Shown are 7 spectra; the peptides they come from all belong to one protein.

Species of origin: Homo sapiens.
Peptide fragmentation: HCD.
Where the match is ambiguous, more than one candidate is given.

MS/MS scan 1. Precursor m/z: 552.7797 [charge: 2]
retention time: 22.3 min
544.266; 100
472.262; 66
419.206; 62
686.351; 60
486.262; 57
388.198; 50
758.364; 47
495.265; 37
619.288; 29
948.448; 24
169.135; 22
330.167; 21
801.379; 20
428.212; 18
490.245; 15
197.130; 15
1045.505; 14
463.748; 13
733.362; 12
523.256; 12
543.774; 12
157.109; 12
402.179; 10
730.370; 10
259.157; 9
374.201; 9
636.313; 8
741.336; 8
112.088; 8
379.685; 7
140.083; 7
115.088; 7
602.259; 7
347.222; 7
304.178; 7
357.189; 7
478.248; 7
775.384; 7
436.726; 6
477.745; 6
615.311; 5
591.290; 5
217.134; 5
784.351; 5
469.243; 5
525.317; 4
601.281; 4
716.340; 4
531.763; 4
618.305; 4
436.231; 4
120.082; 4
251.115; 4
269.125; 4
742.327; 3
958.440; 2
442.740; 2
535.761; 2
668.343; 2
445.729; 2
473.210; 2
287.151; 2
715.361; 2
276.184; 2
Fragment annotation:
ion	m/z
immonium R-NH3	112.088
immonium F	120.082
internal PV-CO	169.135
internal PV	197.130
a_2+	276.184
b_2-NH3+	287.151
b_2+	304.178
y_3+	330.167
internal AER	357.189
b_6-NH3++	379.685
b_6++	388.198
b_3-NH3+	402.179
b_3+	419.206
b_7-NH3++	428.212
b_7++	436.726
y_4-NH3+	469.243
b_8-NH3++	477.745
b_8-NH3++ 13C	478.248
b_4+	490.245
precursor-H2O++	543.774
precursor-NH3++	544.266
a_5+	591.290
b_5-H2O+	601.281
b_5-NH3+	602.259
y_5+	615.311
b_5+	619.288
y_6-H2O+	668.343
y_6+	686.351
b_6-NH3+	758.364
b_6+	775.384
y_7-NH3+	784.351
y_7+	801.379
y_8+	948.448
Interpretation: RFDAERPVD (confidence 99%)

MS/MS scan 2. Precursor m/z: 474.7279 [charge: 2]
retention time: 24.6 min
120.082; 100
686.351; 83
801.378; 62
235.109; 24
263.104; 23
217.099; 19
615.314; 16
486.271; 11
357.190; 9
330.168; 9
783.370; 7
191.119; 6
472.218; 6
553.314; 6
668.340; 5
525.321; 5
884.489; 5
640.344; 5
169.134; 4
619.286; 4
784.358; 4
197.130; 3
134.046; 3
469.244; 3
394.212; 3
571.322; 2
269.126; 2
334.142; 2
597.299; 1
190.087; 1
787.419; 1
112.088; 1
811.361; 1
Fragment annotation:
ion	m/z
immonium R-NH3	112.088
immonium F	120.082
y_1+	134.046
internal PV-CO	169.134
internal PV	197.130
a_2+	235.109
b_2+	263.104
y_3+	330.168
b_3+	334.142
internal AER	357.190
y_4-NH3+	469.244
internal DAER	472.218
y_4+	486.271
y_5-H2O+	597.299
y_5+	615.314
b_5+	619.286
y_6-H2O+	668.340
y_6+	686.351
y_7-H2O+	783.370
y_7-NH3+	784.358
y_7+	801.378
Interpretation: FDAERPVD (confidence 99%)

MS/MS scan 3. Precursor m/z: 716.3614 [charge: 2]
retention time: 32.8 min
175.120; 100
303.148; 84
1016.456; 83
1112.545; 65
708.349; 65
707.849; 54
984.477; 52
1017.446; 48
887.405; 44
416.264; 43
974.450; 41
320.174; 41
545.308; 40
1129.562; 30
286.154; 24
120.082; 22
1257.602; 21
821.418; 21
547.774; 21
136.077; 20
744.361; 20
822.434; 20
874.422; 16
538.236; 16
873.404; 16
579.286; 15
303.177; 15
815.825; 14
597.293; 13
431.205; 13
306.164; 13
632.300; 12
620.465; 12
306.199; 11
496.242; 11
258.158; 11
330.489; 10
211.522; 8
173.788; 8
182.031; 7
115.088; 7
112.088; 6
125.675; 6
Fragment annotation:
ion	m/z
immonium R-NH3	112.088
immonium F	120.082
immonium Y	136.077
y_1+	175.120
y_2-NH3+	286.154
b_2-NH3+	303.148
y_2+	303.177
b_2+	320.174
y_3+	416.264
b_3-NH3+	431.205
y_4+	545.308
y_8-H2O++	547.774
precursor-NH3++	707.849
precursor-NH3++ 13C	708.349
y_6+	821.418
b_6+	887.405
y_7+	984.477
b_7+	1016.456
y_8+	1112.545
b_9+	1257.602
Interpretation: YRQYFEEIQR (confidence 99%)

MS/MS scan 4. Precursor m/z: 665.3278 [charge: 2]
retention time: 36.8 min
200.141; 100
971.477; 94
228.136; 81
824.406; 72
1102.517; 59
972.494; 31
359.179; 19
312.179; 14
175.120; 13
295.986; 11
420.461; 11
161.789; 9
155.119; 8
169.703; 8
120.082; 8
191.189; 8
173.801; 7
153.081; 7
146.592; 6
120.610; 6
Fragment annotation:
ion	m/z
immonium F	120.082
y_1+	175.120
a_2+	200.141
b_2+	228.136
y_2+	312.179
b_3+	359.179
y_7+	824.406
y_8+	971.477
y_9+	1102.517
Interpretation: NIMFGTPQEHR (confidence 99%)

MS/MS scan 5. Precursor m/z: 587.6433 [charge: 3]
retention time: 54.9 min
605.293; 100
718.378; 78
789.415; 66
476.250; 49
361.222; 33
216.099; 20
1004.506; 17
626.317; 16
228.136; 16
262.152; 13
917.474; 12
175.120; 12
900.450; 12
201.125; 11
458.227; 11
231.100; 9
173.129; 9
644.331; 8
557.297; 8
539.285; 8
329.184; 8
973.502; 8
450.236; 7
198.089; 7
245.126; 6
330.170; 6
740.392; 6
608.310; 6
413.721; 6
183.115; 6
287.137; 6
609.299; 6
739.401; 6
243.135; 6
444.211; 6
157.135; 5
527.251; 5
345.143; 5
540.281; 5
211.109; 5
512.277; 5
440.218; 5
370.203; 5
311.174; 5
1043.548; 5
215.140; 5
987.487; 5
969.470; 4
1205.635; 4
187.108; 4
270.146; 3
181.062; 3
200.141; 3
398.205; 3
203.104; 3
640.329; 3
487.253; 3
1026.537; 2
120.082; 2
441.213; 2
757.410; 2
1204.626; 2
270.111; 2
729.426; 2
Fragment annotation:
ion	m/z
internal SL-CO	173.129
y_1+	175.120
internal SL-H2O	183.115
internal VS	187.108
internal NT-H2O	198.089
a_2+	200.141
internal SL	201.125
internal TE-CO	203.104
b_2-NH3+	211.109
internal LE-CO	215.140
internal NT	216.099
b_2+	228.136
internal TE	231.100
internal LE	243.135
y_2-NH3+	245.126
y_2+	262.152
internal SQA	287.137
b_3-H2O+	311.174
b_3+	329.184
internal TEV	330.170
internal NTE	345.143
y_3+	361.222
b_4-H2O+	440.218
internal NTEV	444.211
y_8-H2O++	450.236
b_4+	458.227
y_4+	476.250
b_5-H2O+	539.285
b_5+	557.297
y_5+	605.293
b_6-H2O+	626.317
b_6+	644.331
y_6+	718.378
b_7-H2O+	739.401
b_7-NH3+	740.392
b_7+	757.410
y_7+	789.415
y_8-NH3+	900.450
y_8+	917.474
y_9-NH3+	987.487
y_9+	1004.506
b_10+	1043.548
y_11+	1204.626
Interpretation: LNTEVSLSQALEDVSR (confidence 99%)

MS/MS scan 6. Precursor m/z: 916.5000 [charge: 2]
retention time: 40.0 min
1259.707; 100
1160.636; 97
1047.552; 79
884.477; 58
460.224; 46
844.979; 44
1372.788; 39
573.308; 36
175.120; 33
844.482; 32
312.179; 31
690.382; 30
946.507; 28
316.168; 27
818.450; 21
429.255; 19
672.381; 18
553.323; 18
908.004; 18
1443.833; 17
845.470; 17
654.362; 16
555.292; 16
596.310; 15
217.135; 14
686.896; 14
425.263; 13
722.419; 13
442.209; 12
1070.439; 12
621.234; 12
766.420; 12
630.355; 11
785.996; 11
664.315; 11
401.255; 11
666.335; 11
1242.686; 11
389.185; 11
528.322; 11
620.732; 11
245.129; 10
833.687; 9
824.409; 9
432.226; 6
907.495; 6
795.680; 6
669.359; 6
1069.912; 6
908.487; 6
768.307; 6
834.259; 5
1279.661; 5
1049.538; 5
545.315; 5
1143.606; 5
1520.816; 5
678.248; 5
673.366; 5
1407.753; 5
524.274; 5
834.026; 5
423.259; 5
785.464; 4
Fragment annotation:
ion	m/z
y_1+	175.120
internal PF-CO	217.135
internal PF	245.129
y_2+	312.179
internal PFA	316.168
b_4+	389.185
y_3+	425.263
internal PFAI	429.255
a_5+	432.226
b_5-H2O+	442.209
b_5+	460.224
y_8++	524.274
internal PFAIV	528.322
a_6+	545.315
y_4+	553.323
b_6-H2O+	555.292
b_6+	573.308
y_10++	630.355
b_7-H2O+	654.362
b_7+	672.381
y_5-NH3+	673.366
y_11++	686.896
y_5+	690.382
y_12++	722.419
b_8+	785.464
y_6+	818.450
y_14++	844.482
y_14++ 13C	844.979
precursor-H2O++	907.495
precursor-NH3++	908.004
y_7+	946.507
y_8+	1047.552
y_9-NH3+	1143.606
y_9+	1160.636
y_10-NH3+	1242.686
y_10+	1259.707
y_11+	1372.788
b_13+	1407.753
y_12+	1443.833
b_14+	1520.816
Interpretation: GSPFAIVITQQHQIHR (confidence 90%)

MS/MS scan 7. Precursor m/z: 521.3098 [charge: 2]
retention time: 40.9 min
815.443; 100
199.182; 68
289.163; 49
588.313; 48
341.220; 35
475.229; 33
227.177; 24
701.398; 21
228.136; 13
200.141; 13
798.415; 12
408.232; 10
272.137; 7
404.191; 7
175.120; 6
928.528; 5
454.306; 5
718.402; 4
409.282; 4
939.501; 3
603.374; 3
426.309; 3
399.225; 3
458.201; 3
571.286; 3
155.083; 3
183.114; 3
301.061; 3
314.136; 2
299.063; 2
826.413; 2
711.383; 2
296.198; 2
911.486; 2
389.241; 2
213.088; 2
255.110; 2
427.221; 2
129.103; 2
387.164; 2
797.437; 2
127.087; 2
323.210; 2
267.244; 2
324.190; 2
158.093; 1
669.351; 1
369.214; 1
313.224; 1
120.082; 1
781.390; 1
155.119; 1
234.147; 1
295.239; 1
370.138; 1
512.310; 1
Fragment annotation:
ion	m/z
y_1-NH3+	158.093
y_1+	175.120
a_2+	199.182
internal IN-CO	200.141
b_2+	227.177
internal IN	228.136
y_2-NH3+	272.137
y_2+	289.163
a_3+	313.224
b_3-H2O+	323.210
b_3-NH3+	324.190
b_3+	341.220
y_3-NH3+	387.164
y_3+	404.191
a_4+	426.309
b_4+	454.306
y_4-NH3+	458.201
y_4+	475.229
y_5-NH3+	571.286
y_5+	588.313
y_6+	701.398
y_7-H2O+	797.437
y_7-NH3+	798.415
y_7+	815.443
y_8+	928.528
Interpretation: LINLLADNR (confidence 99%)

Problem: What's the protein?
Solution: Nuclear receptor coactivator 5 (NCOA5, Q9HCD5).

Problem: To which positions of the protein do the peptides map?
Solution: YRQYFEEIQR (181-190), RFDAERPVD (191-199), FDAERPVD (192-199), LNTEVSLSQALEDVSR (232-247), GSPFAIVITQQHQIHR (249-264), NIMFGTPQEHR (269-279), LINLLADNR (345-353).

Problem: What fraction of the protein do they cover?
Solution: 12% of the sequence (71 out of 579 residues).